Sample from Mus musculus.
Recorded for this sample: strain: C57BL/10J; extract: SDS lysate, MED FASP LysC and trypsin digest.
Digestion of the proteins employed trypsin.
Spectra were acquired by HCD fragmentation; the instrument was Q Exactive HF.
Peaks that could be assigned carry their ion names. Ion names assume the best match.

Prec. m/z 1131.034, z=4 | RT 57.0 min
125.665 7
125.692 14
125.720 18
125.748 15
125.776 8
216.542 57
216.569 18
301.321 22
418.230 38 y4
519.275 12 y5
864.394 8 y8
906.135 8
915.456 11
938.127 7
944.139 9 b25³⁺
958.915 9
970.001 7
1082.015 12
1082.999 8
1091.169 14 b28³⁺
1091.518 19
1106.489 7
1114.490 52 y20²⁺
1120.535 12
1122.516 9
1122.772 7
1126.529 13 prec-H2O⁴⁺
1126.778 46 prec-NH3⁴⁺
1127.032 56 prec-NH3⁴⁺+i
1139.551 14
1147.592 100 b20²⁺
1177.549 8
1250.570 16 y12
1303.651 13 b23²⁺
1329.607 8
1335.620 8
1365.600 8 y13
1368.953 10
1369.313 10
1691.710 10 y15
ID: QLPHRRVTFSATSQAQELQDPSQHSYYDSGLEESETPSSK - possible, 60%
Precursor neutral mass: 4520.107 Da